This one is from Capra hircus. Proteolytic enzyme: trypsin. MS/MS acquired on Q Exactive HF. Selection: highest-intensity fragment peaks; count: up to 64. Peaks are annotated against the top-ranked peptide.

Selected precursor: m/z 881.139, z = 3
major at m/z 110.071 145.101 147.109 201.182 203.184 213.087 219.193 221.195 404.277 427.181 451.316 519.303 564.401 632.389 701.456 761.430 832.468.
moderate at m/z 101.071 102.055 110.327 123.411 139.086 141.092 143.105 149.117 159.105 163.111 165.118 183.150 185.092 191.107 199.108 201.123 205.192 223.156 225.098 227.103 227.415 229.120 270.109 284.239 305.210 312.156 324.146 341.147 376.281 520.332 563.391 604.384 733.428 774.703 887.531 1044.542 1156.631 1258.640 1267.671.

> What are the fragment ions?
y1 +K(+304.21): 451.316
y2 +L: 564.401
y3 +H: 701.456
y4 +W: 887.531
y7 +GPD: 1156.631
b1 +(+304.21)-V: 404.277
b2 +D: 519.303
b3 +I: 632.389
b4 +E: 761.430
b5 +A: 832.468
b7 +PD: 1044.542
b9 +VD: 1258.640
y8-17: 1267.671
a1: 376.281
a3: 604.384
internal-PD-28: 185.092
internal-PD: 213.087
internal-GPD: 270.109
internal-WH: 324.146
internal-PDVD: 427.181
immonium Q: 101.071
immonium E: 102.055
immonium H: 110.071
whole tag: 305.210

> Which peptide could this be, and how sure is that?
(+304.21)-VDIEAPDVDVQGPDWHLK(+304.21) (firm)

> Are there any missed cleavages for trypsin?
None.

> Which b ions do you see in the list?
b1, b2, b3, b4, b5, b7 and b9.

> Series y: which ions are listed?
y1, y2, y3, y4 and y7.